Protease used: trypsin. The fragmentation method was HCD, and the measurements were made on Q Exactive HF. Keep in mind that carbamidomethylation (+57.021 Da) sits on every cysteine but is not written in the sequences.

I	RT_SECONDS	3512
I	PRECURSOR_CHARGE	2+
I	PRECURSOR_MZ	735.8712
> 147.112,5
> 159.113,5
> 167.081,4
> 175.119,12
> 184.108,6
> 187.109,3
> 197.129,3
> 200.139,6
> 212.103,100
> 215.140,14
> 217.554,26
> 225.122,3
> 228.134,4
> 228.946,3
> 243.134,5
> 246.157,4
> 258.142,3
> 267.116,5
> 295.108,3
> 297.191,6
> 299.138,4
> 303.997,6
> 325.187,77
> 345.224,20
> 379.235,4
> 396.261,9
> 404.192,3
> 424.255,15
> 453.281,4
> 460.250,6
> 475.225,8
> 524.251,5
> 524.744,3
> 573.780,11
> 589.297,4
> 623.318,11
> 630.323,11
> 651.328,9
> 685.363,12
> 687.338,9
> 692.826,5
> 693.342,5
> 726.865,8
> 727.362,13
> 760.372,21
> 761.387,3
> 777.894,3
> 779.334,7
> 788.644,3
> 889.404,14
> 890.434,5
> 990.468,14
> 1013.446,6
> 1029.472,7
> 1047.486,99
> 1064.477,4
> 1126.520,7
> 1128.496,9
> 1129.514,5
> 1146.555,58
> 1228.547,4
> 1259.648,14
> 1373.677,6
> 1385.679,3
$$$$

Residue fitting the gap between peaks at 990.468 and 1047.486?
Taking the difference yields 57.018, in agreement with glycine (G), residue mass 57.021.

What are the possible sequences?
PNIVGTEHYDVAR
Conf.: secure

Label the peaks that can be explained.
y1+ at 175.12, a2+ at 184.11, internal-NI-CO at 200.14, b2+ at 212.10, internal-NI at 228.13, y2+ at 246.16, internal-VGT at 258.14, a3+ at 297.19, b3+ at 325.19, y3+ at 345.22, a4+ at 396.26, b4+ at 424.26, y4+ at 460.25, y9++ at 524.25, y10++ at 573.78, y5+ at 623.32, y11++ at 630.32, y12++ at 687.34, p-H2O++ at 726.87, p-NH3++ at 727.36, y6+ at 760.37, y7+ at 889.40, y8+ at 990.47, y9-H2O+ at 1029.47, y9+ at 1047.49, b10+ at 1126.52, y10-NH3+ at 1129.51, y10+ at 1146.56, y11+ at 1259.65, y12+ at 1373.68

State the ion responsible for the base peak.
m/z 212.103 is b2+: the first 2 residues (PN), charge 1+.

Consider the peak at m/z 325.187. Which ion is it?
The peak at m/z 325.187 comes from b3+, that is, the first 3 residues (PNI), charge 1+.